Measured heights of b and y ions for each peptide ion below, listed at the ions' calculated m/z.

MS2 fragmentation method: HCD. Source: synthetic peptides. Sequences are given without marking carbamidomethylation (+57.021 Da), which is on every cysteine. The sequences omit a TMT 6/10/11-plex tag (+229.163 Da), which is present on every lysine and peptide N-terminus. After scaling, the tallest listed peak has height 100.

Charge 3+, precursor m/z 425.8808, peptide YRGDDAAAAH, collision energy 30
156.077|97 <y(1)>
227.114|11 <y(2)>
275.171|2 <b(2)^2>
298.151|3 <y(3)>
361.195|22 <b(4)^2>
369.188|5 <y(4)>
418.709|36 <b(5)^2>
440.225|6 <y(5)>
454.227|9 <b(6)^2>
489.746|56 <b(7)^2>
525.264|100 <b(8)^2>
560.783|53 <b(9)^2>
836.410|3 <b(5)>
907.447|3 <b(6)>
978.484|7 <b(7)>
1049.521|7 <b(8)>

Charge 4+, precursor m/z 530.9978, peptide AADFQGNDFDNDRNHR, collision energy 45
175.119|23 <y(1)>
291.665|8 <y(4)^2>
301.207|14 <b(1)>
312.178|4 <y(2)>
372.244|17 <b(2)>
406.200|10 <y(6)^2>
426.221|4 <y(3)>
463.713|3 <y(7)^2>
487.271|100 <b(3)>
537.247|6 <y(8)^2>
594.761|1 <y(9)^2>
634.340|8 <b(4)>
680.293|4 <y(11)^2>

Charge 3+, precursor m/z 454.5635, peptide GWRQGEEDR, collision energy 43
175.119|100 <y(1)>
287.192|26 <b(1)>
290.146|37 <y(2)>
315.190|11 <b(3)^2>
379.219|2 <b(4)^2>
407.730|6 <b(5)^2>
419.188|20 <y(3)>
472.251|16 <b(6)^2>
473.271|22 <b(2)>
536.772|8 <b(7)^2>
538.249|2 <y(8)^2>
548.231|8 <y(4)>
594.286|14 <b(8)^2>
605.253|30 <y(5)>
629.372|6 <b(3)>
733.311|13 <y(6)>

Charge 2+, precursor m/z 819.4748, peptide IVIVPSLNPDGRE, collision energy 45
148.060|3 <y(1)>
304.162|3 <y(2)>
343.254|84 <b(1)>
344.156|4 <y(6)^2>
361.183|100 <y(3)>
442.323|99 <b(2)>
444.215|3 <y(8)^2>
476.210|2 <y(4)>
555.407|76 <b(3)>
573.263|14 <y(5)>
654.475|37 <b(4)>
687.306|3 <y(6)>
800.390|3 <y(7)>
838.560|3 <b(6)>
887.422|3 <y(8)>
984.474|21 <y(9)>
1083.543|6 <y(10)>
1196.627|6 <y(11)>
1295.695|7 <y(12)>

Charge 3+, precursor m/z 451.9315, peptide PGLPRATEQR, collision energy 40
175.119|100 <y(1)>
303.178|73 <y(2)>
375.745|12 <b(5)^2>
384.244|84 <b(2)>
411.263|3 <b(6)^2>
429.233|6 <y(7)^2>
432.220|7 <y(3)>
461.787|7 <b(7)^2>
485.775|2 <y(8)^2>
514.286|8 <y(9)^2>
526.309|19 <b(8)^2>
533.268|16 <y(4)>
604.305|36 <y(5)>
857.459|2 <y(7)>

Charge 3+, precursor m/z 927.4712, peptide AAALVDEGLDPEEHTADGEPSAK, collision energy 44
301.207|41 <b(1)>
372.244|58 <b(2)>
376.276|28 <y(1)>
443.282|100 <b(3)>
447.313|16 <y(2)>
534.345|10 <y(3)>
556.366|77 <b(4)>
631.398|60 <y(4)>
655.434|26 <b(5)>
760.440|2 <y(5)>
770.461|48 <b(6)>
817.462|14 <y(6)>
899.504|13 <b(7)>
932.489|5 <y(7)>
956.525|16 <b(8)>
1003.526|5 <y(8)>
1069.609|4 <b(9)>
1104.573|4 <y(9)>
1184.636|13 <b(10)>

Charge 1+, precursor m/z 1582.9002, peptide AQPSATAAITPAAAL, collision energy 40
301.207|79 <b(1)>
429.266|100 <b(2)>
526.319|5 <b(3)>
613.351|25 <b(4)>
656.398|14 <y(7)>
684.388|28 <b(5)>
785.435|36 <b(6)>
856.473|32 <b(7)>
899.520|7 <y(10)>
927.510|22 <b(8)>

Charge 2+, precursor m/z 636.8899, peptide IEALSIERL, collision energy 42
132.102|9 <y(1)>
288.203|72 <y(2)>
343.254|65 <b(1)>
417.246|13 <y(3)>
472.297|77 <b(2)>
530.330|6 <y(4)>
543.334|95 <b(3)>
571.343|23 <b(8)^2>
617.362|21 <y(5)>
656.418|77 <b(4)>
730.446|10 <y(6)>
743.450|100 <b(5)>
801.483|33 <y(7)>
856.534|14 <b(6)>
930.525|39 <y(8)>
985.577|24 <b(7)>

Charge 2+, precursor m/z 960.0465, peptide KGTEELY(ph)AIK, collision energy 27
376.276|100 <y(1)>
489.360|17 <y(2)>
560.397|13 <y(3)>
587.428|40 <b(1)>
644.450|5 <b(2)>
715.870|7 <b(8)^2>
745.497|5 <b(3)>
772.412|13 <b(9)^2>
803.427|7 <y(4)>
874.540|19 <b(4)>
916.511|12 <y(5)>
1003.582|11 <b(5)>
1045.553|5 <y(6)>
1116.667|5 <b(6)>
1332.665|14 <y(9)>
1359.696|6 <b(7)>
1430.733|5 <b(8)>
1543.817|20 <b(9)>

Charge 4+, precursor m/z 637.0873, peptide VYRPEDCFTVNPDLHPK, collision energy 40
237.168|3 <y(2)^2>
305.697|4 <y(3)^2>
329.239|3 <b(1)>
362.239|1 <y(4)^2>
376.276|18 <y(1)>
437.753|3 <b(5)^2>
473.328|100 <y(2)>
492.302|1 <b(2)>
495.266|16 <b(6)^2>
575.282|7 <b(7)^2>
610.387|3 <y(3)>
648.403|1 <b(3)>
648.816|6 <b(8)^2>
685.349|8 <y(15)^3>
699.340|19 <b(9)^2>
723.471|1 <y(4)>
748.874|11 <b(10)^2>
805.895|17 <b(11)^2>
854.422|2 <b(12)^2>
911.935|8 <b(13)^2>
935.551|1 <y(6)>
989.525|3 <b(6)>
1397.672|1 <b(9)>

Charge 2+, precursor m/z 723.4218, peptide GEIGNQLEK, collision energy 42
287.192|27 <b(1)>
376.276|62 <y(1)>
416.234|100 <b(2)>
505.318|27 <y(2)>
529.318|22 <b(3)>
586.340|15 <b(4)>
618.402|15 <y(3)>
700.383|22 <b(5)>
746.461|7 <y(4)>
828.441|25 <b(6)>
860.504|4 <y(5)>
917.525|13 <y(6)>
941.525|8 <b(7)>
1030.609|5 <y(7)>
1070.568|8 <b(8)>
1159.652|1 <y(8)>